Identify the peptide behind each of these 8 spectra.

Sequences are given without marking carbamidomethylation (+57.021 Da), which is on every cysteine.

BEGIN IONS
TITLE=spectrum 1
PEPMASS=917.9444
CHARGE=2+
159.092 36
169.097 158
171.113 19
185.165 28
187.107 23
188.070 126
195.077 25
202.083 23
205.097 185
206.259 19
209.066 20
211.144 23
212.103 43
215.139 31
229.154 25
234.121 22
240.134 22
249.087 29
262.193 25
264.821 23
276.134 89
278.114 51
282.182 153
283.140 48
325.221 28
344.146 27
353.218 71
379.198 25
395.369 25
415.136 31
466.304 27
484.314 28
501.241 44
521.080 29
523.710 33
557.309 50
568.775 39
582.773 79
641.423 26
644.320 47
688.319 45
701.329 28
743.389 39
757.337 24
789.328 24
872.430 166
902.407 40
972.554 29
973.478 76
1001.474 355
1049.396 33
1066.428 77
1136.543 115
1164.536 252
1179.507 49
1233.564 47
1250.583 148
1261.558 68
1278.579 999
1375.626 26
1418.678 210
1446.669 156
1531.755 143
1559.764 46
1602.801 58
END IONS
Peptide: VLCRDVEEYNPALAW - 99%
Modifications: only the fixed ones; Calculated monoisotopic mass: 1833.8720 Da; Intensity explained: 77%
Peak annotations: [(205.097, "y1+"), (276.134, "y2+"), (557.309, "y5+"), (644.320, "b5+"), (743.389, "b6+"), (872.430, "b7+"), (1001.474, "b8+"), (501.241, "b8++"), (1164.536, "b9+"), (582.773, "b9++"), (1278.579, "b10+"), (1375.626, "b11+"), (688.319, "b11++"), (1446.669, "b12+"), (1559.764, "b13+"), (1261.558, "b10-NH3+"), (185.165, "a2+"), (973.478, "a8+"), (1136.543, "a9+"), (1250.583, "a10+"), (1418.678, "a12+"), (1531.755, "a13+"), (169.097, "int. PA"), (212.103, "int. NP"), (278.114, "int. YN"), (282.182, "int. PAL"), (283.140, "int. NPA"), (344.146, "int. DVE"), (353.218, "int. PALA"), (159.092, "Imm-W")]

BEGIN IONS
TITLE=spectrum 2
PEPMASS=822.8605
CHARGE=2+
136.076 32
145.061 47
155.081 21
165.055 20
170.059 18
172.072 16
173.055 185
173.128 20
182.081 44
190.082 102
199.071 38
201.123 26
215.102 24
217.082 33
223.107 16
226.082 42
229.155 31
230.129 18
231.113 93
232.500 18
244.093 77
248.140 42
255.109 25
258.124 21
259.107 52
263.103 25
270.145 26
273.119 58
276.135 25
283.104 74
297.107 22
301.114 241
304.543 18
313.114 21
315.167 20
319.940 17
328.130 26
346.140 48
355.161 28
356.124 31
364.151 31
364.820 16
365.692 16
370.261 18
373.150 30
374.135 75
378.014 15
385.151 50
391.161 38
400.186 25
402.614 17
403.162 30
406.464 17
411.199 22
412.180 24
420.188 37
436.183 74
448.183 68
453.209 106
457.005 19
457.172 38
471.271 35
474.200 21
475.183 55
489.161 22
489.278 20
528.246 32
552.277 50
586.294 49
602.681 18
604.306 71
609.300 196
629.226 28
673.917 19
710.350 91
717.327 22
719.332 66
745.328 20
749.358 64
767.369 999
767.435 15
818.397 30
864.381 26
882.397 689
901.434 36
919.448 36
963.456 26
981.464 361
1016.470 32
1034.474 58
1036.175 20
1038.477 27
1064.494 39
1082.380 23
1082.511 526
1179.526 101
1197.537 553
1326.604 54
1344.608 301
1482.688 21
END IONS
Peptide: GDQFDTVDGTGVRDY - 99%
Modifications: none; Calculated monoisotopic mass: 1643.7063 Da; Intensity explained: 75%
Peak annotations: [(182.081, "y1+"), (297.107, "y2+"), (453.209, "y3+"), (552.277, "y4+"), (609.300, "y5+"), (710.350, "y6+"), (767.369, "y7+"), (882.397, "y8+"), (981.464, "y9+"), (1082.511, "y10+"), (1197.537, "y11+"), (1344.608, "y12+"), (173.055, "b2+"), (301.114, "b3+"), (448.183, "b4+"), (436.183, "y3-NH3+"), (749.358, "y7-H2O+"), (864.381, "y8-H2O+"), (963.456, "y9-H2O+"), (1064.494, "y10-H2O+"), (1179.526, "y11-H2O+"), (1326.604, "y12-H2O+"), (283.104, "b3-H2O+"), (145.061, "a2+"), (273.119, "a3+"), (420.188, "a4+"), (173.128, "int. TV-CO"), (199.071, "int. DT-H2O"), (201.123, "int. TV"), (215.102, "int. VD"), (217.082, "int. DT"), (244.093, "int. DQ"), (248.140, "int. QF-CO"), (263.103, "int. FD"), (276.135, "int. QF"), (315.167, "int. GTGV"), (346.140, "int. FDT-H2O"), (364.151, "int. FDT"), (391.161, "int. DQF"), (136.076, "Imm-Y")]

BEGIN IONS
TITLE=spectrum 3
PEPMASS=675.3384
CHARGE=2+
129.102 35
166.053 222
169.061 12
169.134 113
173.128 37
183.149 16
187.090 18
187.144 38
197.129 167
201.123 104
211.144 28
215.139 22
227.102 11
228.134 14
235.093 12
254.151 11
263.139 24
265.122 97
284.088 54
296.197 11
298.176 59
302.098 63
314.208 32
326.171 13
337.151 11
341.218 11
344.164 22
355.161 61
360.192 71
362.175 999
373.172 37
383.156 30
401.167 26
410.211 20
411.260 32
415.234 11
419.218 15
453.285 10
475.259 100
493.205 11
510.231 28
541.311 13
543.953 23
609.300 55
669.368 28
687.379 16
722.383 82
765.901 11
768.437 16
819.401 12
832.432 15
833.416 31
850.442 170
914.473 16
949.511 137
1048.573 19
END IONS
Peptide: EGDVVQIVRGDY - 99%
Modifications: none; Calculated monoisotopic mass: 1348.6623 Da; Intensity explained: 26%
Peak annotations: [(510.231, "y4+"), (609.300, "y5+"), (722.383, "y6+"), (850.442, "y7+"), (949.511, "y8+"), (475.259, "y8++"), (1048.573, "y9+"), (302.098, "b3+"), (401.167, "b4+"), (493.205, "y4-NH3+"), (832.432, "y7-H2O+"), (833.416, "y7-NH3+"), (169.061, "b2-H2O+"), (284.088, "b3-H2O+"), (383.156, "b4-H2O+"), (373.172, "a4+"), (341.218, "int. VQI")]

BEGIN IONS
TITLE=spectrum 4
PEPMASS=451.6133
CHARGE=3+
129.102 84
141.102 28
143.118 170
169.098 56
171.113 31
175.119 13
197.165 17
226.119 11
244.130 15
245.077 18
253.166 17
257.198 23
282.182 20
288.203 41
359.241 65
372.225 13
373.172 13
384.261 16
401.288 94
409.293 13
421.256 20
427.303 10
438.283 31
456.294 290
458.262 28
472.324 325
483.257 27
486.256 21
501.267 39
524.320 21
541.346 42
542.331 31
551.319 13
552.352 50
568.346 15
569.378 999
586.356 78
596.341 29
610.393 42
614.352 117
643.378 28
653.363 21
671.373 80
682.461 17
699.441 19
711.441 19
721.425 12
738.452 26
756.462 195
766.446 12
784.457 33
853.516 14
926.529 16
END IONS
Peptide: GLKKDELPAIRL - 99%
Modifications: none; Calculated monoisotopic mass: 1351.8187 Da; Intensity explained: 71%
Peak annotations: [(288.203, "y2+"), (401.288, "y3+"), (472.324, "y4+"), (569.378, "y5+"), (682.461, "y6+"), (926.529, "y8+"), (171.113, "b2+"), (427.303, "b4+"), (542.331, "b5+"), (671.373, "b6+"), (784.457, "b7+"), (384.261, "y3-NH3+"), (552.352, "y5-NH3+"), (282.182, "b3-NH3+"), (141.102, "b3-H2O++"), (409.293, "b4-H2O+"), (524.320, "b5-H2O+"), (653.363, "b6-H2O+"), (766.446, "b7-H2O+"), (143.118, "a2+"), (643.378, "a6+"), (756.462, "a7+"), (169.098, "int. PA"), (244.130, "int. KD"), (245.077, "int. DE"), (257.198, "int. KK"), (372.225, "int. KKD"), (373.172, "int. KDE"), (438.283, "int. PAIR"), (486.256, "int. KDEL"), (501.267, "int. KKDE")]

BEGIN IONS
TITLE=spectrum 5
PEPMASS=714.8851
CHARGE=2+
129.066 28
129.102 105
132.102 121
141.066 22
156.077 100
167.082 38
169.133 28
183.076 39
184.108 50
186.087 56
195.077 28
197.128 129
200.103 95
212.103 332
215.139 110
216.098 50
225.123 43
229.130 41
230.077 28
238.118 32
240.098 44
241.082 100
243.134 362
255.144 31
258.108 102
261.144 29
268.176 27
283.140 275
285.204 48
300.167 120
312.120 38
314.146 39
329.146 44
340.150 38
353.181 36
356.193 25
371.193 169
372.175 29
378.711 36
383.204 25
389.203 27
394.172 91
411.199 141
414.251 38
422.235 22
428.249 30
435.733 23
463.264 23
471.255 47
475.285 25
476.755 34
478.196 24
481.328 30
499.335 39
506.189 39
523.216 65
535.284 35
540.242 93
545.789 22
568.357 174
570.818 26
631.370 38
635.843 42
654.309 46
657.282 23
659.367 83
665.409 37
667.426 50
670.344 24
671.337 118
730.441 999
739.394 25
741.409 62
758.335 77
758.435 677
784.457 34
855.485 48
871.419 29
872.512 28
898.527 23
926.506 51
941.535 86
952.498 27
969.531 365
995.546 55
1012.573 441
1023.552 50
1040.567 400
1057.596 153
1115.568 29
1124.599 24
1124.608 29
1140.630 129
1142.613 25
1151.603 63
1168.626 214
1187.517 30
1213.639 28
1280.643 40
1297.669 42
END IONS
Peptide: KRITCVPNAQEL - 99%
Modifications: only the fixed ones; Calculated monoisotopic mass: 1427.7555 Da; Intensity explained: 61%
Peak annotations: [(132.102, "y1+"), (261.144, "y2+"), (389.203, "y3+"), (671.337, "y6+"), (285.204, "b2+"), (499.335, "b4+"), (659.367, "b5+"), (758.435, "b6+"), (855.485, "b7+"), (428.249, "b7++"), (969.531, "b8+"), (1040.567, "b9+"), (1168.626, "b10+"), (1297.669, "b11+"), (243.134, "y2-H2O+"), (371.193, "y3-H2O+"), (372.175, "y3-NH3+"), (654.309, "y6-NH3+"), (268.176, "b2-NH3+"), (481.328, "b4-H2O+"), (741.409, "b6-NH3+"), (952.498, "b8-NH3+"), (476.755, "b8-NH3++"), (1151.603, "b10-NH3+"), (1280.643, "b11-NH3+"), (631.370, "a5+"), (730.441, "a6+"), (941.535, "a8+"), (1012.573, "a9+"), (1140.630, "a10+"), (283.140, "int. PNA"), (314.146, "int. NAQ"), (329.146, "int. AQE"), (411.199, "int. PNAQ"), (540.242, "int. PNAQE")]

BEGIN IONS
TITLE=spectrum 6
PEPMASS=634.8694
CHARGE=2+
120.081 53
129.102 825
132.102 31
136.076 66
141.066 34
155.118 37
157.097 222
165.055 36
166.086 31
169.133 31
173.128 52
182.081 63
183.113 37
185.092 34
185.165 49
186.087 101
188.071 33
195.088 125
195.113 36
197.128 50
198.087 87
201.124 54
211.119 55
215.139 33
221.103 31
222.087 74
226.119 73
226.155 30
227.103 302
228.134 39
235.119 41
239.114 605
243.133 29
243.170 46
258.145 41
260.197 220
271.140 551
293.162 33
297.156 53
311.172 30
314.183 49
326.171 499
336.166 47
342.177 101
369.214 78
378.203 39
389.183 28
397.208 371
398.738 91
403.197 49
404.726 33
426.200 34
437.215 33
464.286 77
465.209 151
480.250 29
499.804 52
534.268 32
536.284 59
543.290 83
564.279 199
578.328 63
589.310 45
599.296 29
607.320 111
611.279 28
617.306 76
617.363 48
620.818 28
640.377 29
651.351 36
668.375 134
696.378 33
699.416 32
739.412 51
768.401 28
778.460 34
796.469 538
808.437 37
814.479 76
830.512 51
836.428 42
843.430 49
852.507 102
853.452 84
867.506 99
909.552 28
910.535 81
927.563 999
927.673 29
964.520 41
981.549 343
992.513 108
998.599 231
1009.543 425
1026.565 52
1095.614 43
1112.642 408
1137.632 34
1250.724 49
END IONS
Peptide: GVNAPTRLAEKL - 99%
Modifications: none; Calculated monoisotopic mass: 1267.7248 Da; Intensity explained: 46%
Peak annotations: [(132.102, "y1+"), (260.197, "y2+"), (830.512, "y7+"), (927.563, "y8+"), (464.286, "y8++"), (998.599, "y9+"), (499.804, "y9++"), (1112.642, "y10+"), (157.097, "b2+"), (271.140, "b3+"), (342.177, "b4+"), (696.378, "b7+"), (1009.543, "b10+"), (1137.632, "b11+"), (243.170, "y2-NH3+"), (909.552, "y8-H2O+"), (910.535, "y8-NH3+"), (1095.614, "y10-NH3+"), (992.513, "b10-NH3+"), (129.102, "a2+"), (314.183, "a4+"), (981.549, "a10+"), (186.087, "int. NA"), (258.145, "int. EK"), (668.375, "int. PTRLAE")]

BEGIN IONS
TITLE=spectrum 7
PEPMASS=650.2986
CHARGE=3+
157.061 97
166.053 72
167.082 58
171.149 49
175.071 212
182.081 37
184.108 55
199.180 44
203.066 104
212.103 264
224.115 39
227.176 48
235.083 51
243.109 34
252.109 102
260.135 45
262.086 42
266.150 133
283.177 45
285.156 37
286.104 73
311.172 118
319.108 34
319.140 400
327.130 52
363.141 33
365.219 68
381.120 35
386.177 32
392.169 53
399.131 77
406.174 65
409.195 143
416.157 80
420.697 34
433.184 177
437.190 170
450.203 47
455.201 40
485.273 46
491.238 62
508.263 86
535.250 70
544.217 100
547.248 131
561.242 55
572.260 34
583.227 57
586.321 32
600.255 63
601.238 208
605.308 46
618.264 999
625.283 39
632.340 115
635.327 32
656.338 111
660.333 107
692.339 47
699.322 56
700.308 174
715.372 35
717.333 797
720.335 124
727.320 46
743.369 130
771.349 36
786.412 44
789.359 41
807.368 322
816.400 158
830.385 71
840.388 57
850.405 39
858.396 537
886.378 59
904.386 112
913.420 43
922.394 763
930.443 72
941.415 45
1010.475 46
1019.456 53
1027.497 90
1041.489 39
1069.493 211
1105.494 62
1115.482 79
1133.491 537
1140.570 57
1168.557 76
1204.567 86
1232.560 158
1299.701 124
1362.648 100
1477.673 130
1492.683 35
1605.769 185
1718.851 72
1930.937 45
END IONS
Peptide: DSTSRIM[Oxidation]DPNVVGQNHY - 99%
Modifications: oxidation on M7; Calculated monoisotopic mass: 1947.8745 Da; Intensity explained: 70%
Peak annotations: [(182.081, "y1+"), (319.140, "y2+"), (433.184, "y3+"), (561.242, "y4+"), (618.264, "y5+"), (717.333, "y6+"), (816.400, "y7+"), (930.443, "y8+"), (1027.497, "y9+"), (203.066, "b2+"), (547.248, "b5+"), (660.333, "b6+"), (807.368, "b7+"), (922.394, "b8+"), (1019.456, "b9+"), (1133.491, "b10+"), (1232.560, "b11+"), (416.157, "y3-NH3+"), (544.217, "y4-NH3+"), (601.238, "y5-NH3+"), (700.308, "y6-NH3+"), (913.420, "y8-NH3+"), (1010.475, "y9-NH3+"), (286.104, "b3-H2O+"), (743.369, "b7-CH4SO+"), (789.359, "b7-H2O+"), (858.396, "b8-CH4SO+"), (904.386, "b8-H2O+"), (1069.493, "b10-CH4SO+"), (1115.482, "b10-H2O+"), (1168.557, "b11-CH4SO+"), (175.071, "a2+"), (632.340, "a6+"), (1105.494, "a10+"), (1204.567, "a11+"), (184.108, "int. PN-CO"), (212.103, "int. PN"), (224.115, "int. NH-CO"), (243.109, "int. QN"), (252.109, "int. NH"), (285.156, "int. VGQ"), (311.172, "int. PNV"), (327.130, "int. DPN"), (437.190, "int. GQNH")]

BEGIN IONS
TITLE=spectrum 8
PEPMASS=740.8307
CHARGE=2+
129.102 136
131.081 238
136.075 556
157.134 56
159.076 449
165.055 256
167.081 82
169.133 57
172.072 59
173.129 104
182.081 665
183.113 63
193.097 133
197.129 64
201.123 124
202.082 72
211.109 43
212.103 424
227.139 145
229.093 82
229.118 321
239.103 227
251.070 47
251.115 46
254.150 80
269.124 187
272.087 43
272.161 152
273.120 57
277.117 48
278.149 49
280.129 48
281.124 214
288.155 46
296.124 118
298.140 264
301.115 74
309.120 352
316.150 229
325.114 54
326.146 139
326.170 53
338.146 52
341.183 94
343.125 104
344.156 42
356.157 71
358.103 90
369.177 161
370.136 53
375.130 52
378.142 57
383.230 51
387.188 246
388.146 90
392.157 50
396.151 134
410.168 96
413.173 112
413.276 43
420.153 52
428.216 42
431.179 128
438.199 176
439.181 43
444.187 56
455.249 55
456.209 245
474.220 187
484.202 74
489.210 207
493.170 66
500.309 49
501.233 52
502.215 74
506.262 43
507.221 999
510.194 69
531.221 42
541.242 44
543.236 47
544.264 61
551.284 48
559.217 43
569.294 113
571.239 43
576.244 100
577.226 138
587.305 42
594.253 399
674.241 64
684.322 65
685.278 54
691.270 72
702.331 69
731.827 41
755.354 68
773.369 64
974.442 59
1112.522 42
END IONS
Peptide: SALDSLDANSPNGGY - 99%
Modifications: none; Calculated monoisotopic mass: 1479.6478 Da; Intensity explained: 65%
Peak annotations: [(182.081, "y1+"), (239.103, "y2+"), (296.124, "y3+"), (410.168, "y4+"), (507.221, "y5+"), (594.253, "y6+"), (159.076, "b2+"), (272.161, "b3+"), (387.188, "b4+"), (474.220, "b5+"), (587.305, "b6+"), (702.331, "b7+"), (773.369, "b8+"), (974.442, "b10+"), (392.157, "y4-H2O+"), (576.244, "y6-H2O+"), (577.226, "y6-NH3+"), (691.270, "y7-NH3+"), (254.150, "b3-H2O+"), (369.177, "b4-H2O+"), (456.209, "b5-H2O+"), (569.294, "b6-H2O+"), (684.322, "b7-H2O+"), (755.354, "b8-H2O+"), (131.081, "a2+"), (731.827, "prec-H2O++"), (172.072, "int. NG"), (173.129, "int. SL-CO"), (183.113, "int. SL-H2O"), (201.123, "int. SL"), (202.082, "int. NS"), (212.103, "int. PN"), (229.093, "int. NGG"), (229.118, "int. LD"), (269.124, "int. PNG"), (273.120, "int. ANS"), (298.140, "int. LDS-H2O"), (301.115, "int. DAN"), (316.150, "int. LDS"), (326.146, "int. PNGG"), (356.157, "int. SPNG"), (388.146, "int. DANS"), (431.179, "int. DSLD"), (136.075, "Imm-Y")]

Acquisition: Sample organism: Caenorhabditis elegans. Meiotic nuclei isolated from young adults; anti-HA immunoprecipitation of SYP-4::HA, SDS-PAGE, in-gel trypsin or chymotrypsin digestion; nanoLC C18 (HSS T3) coupled to Orbitrap Fusion Lumos, positive mode, data-dependent MS/MS; Mascot search with phospho (STY). Proteolysis: chymotrypsin.